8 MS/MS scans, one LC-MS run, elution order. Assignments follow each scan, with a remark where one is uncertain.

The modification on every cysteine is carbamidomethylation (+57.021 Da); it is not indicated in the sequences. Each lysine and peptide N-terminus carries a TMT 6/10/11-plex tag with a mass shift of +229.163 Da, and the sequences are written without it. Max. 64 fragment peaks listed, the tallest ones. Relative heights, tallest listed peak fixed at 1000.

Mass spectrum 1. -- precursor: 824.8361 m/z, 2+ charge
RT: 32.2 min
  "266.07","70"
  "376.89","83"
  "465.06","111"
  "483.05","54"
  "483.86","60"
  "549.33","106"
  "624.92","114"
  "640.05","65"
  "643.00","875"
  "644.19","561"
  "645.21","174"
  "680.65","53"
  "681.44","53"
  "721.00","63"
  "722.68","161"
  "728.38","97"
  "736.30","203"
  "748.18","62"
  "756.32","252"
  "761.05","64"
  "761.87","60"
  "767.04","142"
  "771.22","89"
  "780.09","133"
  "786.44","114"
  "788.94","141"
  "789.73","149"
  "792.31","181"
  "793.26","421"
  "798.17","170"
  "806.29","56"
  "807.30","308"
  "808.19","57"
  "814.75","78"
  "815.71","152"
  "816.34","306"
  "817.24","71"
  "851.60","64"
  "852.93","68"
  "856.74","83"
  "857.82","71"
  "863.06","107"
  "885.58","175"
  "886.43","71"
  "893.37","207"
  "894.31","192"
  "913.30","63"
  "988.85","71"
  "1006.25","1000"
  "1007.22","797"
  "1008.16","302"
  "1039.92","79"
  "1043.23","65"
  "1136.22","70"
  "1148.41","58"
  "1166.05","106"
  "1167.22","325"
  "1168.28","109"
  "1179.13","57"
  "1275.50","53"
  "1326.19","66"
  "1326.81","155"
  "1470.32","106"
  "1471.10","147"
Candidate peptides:
#1 FDGGDATICCGSC [0.99]
Precursor mass error: +2.8 ppm
Share of listed intensity explained: 37%
Marked peaks:
  1006.25 b8
  643.00 y5
  1007.22 b8+i
  756.32 y6
  893.37 b7
  792.31 b6
  815.71 precursor-H2O²⁺
  465.06 y4-H2O
  549.33 b3
  266.07 y2
  1043.23 y9
  1148.41 b9-H2O
  483.05 y4

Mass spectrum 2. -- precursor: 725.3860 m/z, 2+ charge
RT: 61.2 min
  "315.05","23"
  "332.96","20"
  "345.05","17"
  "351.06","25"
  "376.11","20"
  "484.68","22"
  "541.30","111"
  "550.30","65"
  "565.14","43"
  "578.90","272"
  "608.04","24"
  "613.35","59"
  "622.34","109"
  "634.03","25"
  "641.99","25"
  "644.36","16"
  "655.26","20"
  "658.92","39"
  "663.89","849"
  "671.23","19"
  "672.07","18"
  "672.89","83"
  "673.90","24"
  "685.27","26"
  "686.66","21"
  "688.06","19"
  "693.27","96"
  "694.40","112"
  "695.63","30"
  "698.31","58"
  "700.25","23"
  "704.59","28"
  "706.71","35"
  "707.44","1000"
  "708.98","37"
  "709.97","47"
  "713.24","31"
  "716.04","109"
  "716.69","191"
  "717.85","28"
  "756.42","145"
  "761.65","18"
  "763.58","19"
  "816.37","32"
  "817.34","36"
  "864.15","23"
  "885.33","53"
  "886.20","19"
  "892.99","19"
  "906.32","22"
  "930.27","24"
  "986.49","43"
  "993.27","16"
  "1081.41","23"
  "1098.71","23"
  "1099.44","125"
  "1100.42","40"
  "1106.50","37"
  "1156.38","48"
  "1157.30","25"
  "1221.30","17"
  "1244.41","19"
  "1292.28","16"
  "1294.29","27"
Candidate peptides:
#1 NLEAVETLGSTS [0.90]
Precursor mass error: +0.9 ppm
Share of listed intensity explained: 18%
Marked peaks:
  756.42 b5
  1099.44 b8
  694.40 y7
  716.04 precursor-H2O²⁺
  885.33 b6
  1156.38 b9
  565.14 y6
  986.49 b7
  1100.42 b8+i
  1106.50 y11
  1157.30 b9+i
  351.06 y4
  1081.41 b8-H2O
  886.20 b6+i

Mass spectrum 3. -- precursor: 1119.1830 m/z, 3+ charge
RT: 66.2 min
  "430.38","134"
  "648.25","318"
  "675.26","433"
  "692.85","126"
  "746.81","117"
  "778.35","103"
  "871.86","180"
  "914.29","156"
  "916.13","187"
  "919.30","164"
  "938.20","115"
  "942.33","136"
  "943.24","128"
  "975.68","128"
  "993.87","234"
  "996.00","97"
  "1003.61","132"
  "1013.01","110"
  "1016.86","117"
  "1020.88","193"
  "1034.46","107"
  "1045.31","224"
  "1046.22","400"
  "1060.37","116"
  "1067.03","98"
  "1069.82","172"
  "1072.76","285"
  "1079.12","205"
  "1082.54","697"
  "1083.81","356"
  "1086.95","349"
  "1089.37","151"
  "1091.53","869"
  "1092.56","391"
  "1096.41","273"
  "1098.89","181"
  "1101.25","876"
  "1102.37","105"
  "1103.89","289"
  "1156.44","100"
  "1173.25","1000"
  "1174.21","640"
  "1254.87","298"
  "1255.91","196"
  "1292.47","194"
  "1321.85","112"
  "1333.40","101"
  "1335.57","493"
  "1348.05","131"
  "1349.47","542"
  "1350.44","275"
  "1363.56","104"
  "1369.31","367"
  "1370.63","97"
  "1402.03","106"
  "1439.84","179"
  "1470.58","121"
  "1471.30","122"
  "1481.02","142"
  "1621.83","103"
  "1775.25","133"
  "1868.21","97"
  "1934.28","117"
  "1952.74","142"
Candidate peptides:
#1 EDGQWAEQPVTGCSCAPGFEAAEGNTK at M+1 [0.35]
#2 EDGQWAEQ[Deamidated]PVTGCSCAPGFEAAEGNTK [0.35]
#3 EDGQ[Deamidated]WAEQPVTGCSCAPGFEAAEGNTK [0.15]
Marked peaks (top candidate):
  1173.25 b8
  1091.53 y19²⁺
  1082.54 y19-H2O²⁺
  1174.21 b8+i
  1349.47 y11
  675.26 y11²⁺
  648.25 y4
  1350.44 y11+i
  1045.31 b7
  916.13 b6
  1439.84 b25²⁺
  919.30 y7
  914.29 y15²⁺
  1481.02 b26-H2O²⁺
  1003.61 b16²⁺
  1470.58 b11

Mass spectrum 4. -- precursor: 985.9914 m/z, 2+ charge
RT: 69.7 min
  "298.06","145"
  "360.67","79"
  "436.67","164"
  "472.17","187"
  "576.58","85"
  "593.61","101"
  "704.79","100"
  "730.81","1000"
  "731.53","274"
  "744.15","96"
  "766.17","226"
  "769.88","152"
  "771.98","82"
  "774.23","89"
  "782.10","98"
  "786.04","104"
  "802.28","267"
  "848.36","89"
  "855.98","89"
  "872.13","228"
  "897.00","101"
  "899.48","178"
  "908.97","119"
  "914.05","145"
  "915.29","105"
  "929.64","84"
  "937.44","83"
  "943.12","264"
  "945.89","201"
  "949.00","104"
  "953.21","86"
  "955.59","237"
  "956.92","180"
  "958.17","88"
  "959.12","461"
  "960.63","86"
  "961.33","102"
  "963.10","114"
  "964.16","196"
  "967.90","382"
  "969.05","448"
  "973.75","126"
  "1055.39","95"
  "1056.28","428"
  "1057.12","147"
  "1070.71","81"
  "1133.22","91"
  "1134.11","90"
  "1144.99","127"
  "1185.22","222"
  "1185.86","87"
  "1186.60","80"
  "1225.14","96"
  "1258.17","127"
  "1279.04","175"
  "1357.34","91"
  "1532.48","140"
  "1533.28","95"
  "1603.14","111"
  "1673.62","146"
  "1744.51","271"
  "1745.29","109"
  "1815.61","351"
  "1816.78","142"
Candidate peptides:
#1 EEQQQALEQFAAAAAH [0.99]
Precursor mass error: -0.7 ppm
Share of listed intensity explained: 23%
Marked peaks:
  1056.28 b7
  1815.61 b15
  1744.51 b14
  943.12 b6
  872.13 b5
  1185.22 b8
  1057.12 b7+i
  1673.62 b13
  298.06 y3
  1816.78 b15+i
  786.04 y8
  744.15 b4

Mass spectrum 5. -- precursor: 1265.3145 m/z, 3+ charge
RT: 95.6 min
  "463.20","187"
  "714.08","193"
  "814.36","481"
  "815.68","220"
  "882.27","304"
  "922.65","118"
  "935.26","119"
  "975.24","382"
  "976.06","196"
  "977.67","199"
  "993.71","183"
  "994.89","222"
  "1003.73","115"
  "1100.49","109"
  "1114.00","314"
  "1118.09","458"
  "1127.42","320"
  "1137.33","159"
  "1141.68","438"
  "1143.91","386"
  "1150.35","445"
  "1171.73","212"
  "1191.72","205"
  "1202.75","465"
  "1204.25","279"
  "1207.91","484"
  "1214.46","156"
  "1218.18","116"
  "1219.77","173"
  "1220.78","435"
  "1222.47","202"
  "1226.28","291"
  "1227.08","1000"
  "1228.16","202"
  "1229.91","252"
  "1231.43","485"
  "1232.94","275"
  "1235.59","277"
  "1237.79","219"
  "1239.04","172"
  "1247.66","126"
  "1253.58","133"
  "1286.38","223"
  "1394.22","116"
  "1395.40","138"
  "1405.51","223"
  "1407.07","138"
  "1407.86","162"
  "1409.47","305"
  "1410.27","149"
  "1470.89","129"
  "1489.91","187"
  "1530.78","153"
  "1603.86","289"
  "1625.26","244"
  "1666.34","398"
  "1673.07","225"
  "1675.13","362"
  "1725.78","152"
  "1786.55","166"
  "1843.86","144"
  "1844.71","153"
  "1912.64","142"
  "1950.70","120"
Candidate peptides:
#1 LSDGLVPSQGNIEHSADGPPVVTAEDASLEDSK at M+1 [0.90]
Share of listed intensity explained: 25%
Marked peaks:
  814.36 b6
  1150.35 b21²⁺
  1141.68 b21-H2O²⁺
  975.24 b17²⁺
  1127.42 y20²⁺
  882.27 b15²⁺
  1625.26 y30²⁺
  1286.38 b24²⁺
  1222.47 y9
  463.20 y2
  1530.78 y28-H2O²⁺
  1844.71 y16+i
  1725.78 y32²⁺
  1843.86 y16
  922.65 y16²⁺

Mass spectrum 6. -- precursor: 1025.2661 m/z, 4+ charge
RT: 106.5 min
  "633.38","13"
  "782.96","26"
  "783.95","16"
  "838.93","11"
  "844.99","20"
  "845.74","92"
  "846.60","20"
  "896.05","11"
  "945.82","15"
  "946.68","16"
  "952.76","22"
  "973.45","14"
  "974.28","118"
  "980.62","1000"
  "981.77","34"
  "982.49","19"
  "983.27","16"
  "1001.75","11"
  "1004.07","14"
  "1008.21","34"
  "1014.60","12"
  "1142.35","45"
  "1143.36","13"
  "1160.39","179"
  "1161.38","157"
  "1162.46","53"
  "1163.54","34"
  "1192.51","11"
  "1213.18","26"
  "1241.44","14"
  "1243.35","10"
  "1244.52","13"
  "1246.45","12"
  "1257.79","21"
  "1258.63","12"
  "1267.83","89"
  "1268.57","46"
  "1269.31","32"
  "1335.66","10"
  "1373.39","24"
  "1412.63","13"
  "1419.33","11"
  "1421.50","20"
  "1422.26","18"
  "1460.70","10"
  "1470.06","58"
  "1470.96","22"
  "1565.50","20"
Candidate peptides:
#1 ALDEVTSSQPPPLPPPPPPAQETQEPSPILDSEETR with a sodium ion in place of a proton (+21.982 Da) (unlocalised) [0.40]
Marked peaks:
  1160.39 b9
  1161.38 b9+i
  1267.83 y23²⁺
  1470.06 y27²⁺
  1257.79 b10
  1421.50 y26²⁺
  1258.63 b10+i

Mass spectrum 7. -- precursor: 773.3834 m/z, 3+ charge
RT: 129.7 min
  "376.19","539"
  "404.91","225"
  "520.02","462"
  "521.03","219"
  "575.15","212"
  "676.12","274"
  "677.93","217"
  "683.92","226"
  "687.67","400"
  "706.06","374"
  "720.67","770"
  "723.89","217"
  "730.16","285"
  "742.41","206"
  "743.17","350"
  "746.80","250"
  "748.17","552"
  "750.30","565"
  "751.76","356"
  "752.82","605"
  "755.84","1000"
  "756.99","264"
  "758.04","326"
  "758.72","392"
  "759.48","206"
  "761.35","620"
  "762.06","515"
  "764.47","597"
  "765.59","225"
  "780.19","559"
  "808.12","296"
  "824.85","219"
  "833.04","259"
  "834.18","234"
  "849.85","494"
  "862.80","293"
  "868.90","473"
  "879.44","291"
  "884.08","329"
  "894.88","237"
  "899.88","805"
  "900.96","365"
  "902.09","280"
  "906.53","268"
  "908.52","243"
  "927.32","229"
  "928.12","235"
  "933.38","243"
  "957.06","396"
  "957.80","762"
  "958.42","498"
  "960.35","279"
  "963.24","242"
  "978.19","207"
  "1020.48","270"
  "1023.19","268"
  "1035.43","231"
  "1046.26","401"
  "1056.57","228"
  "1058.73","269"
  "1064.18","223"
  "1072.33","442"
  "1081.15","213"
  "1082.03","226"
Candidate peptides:
#1 IFYPEIEEVQALDDTER and a sodium ion in place of a proton (+21.982 Da), position not fixed by the fragments [0.35]
Marked peaks:
  899.88 b13²⁺
  957.80 b14²⁺
  750.30 b4 or b10²⁺
  748.17 y6
  520.02 y4
  1072.33 b16²⁺
  1046.26 y9
  730.16 y6-H2O
  404.91 y3

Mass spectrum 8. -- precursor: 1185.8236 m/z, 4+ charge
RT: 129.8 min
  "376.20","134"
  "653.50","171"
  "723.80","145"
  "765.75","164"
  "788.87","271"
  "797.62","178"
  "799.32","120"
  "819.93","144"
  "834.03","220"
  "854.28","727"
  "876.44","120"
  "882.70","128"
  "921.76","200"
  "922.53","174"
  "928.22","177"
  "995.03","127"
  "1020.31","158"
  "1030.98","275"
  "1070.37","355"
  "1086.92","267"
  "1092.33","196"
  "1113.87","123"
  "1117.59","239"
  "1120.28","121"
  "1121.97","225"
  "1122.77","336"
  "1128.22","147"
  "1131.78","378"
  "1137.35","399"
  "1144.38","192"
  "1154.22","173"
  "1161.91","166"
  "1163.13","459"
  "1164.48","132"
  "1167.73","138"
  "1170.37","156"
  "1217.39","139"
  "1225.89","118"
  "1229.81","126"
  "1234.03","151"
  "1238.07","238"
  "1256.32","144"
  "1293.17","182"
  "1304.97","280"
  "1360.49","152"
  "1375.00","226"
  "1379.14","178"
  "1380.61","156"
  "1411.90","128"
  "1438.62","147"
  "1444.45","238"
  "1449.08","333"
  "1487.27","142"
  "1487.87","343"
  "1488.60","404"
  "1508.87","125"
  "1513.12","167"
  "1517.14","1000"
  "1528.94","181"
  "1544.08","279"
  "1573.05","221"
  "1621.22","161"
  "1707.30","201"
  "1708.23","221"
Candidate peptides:
#1 NTTGIEESTDGM[Oxidation]ILGPEDLSYQIYDVSGESNSAVSTEDLK at M+1 [0.85]
Share of listed intensity explained: 14%
Marked peaks:
  1517.14 y26²⁺
  1488.60 y25²⁺
  921.76 y6
  1161.91 y9-NH3
  1621.22 y28-H2O²⁺
  1508.87 y12

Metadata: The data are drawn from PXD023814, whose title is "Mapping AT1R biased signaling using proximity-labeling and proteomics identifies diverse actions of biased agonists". Sample from Homo sapiens. The proteins were cleaved with trypsin. For these spectra the fragmentation method was CID. Low-resolution MS/MS; allow 0.5 m/z on fragment masses.